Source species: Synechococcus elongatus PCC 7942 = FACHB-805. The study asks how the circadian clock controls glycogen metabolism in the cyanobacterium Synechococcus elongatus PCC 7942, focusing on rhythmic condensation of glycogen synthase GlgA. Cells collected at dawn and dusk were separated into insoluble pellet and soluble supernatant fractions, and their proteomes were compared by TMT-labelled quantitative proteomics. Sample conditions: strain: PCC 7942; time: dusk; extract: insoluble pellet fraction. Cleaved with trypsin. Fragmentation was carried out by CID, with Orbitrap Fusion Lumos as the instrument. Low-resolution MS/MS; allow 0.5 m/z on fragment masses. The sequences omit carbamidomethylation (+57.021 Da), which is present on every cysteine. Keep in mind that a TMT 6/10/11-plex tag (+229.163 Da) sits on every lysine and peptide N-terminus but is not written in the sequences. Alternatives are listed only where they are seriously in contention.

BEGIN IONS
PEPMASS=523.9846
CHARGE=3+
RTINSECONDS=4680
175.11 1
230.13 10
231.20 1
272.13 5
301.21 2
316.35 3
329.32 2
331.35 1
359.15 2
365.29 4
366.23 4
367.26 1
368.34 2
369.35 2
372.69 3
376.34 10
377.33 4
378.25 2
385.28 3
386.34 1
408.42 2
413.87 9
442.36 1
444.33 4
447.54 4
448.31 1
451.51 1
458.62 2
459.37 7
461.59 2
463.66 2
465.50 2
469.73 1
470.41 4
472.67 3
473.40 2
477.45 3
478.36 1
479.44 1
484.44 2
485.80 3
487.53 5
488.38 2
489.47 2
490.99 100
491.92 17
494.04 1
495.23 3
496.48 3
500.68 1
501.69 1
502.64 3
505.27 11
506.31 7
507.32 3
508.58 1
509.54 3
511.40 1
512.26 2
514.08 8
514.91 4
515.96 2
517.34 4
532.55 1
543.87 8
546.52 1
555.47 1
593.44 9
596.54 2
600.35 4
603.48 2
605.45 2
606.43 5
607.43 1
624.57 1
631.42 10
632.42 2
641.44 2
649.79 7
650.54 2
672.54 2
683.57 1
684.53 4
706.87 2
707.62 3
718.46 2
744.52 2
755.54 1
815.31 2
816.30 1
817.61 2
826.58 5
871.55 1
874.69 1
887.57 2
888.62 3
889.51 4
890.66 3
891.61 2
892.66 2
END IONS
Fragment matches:
y2 +PR: 272.13
y3 +I: 385.28
y4 +V: 484.44
y5 +M[+15.9949]: 631.42
y7^2 +AI: 408.42
b6: 826.58
b6^2: 413.87
b9^2 +IM[+15.9949]V: 593.44
y5 13C: 632.42
Candidate peptides: {"IGQLNAIM[+15.9949]VIPR": "85%"}
Formula: C67[13C]4H125N18[15N]O18S; Theoretical neutral mass: 1568.9275 Da; Share of listed intensity explained: 12%; Bond coverage: 6 of 11; Precursor neutral mass: 1568.932 Da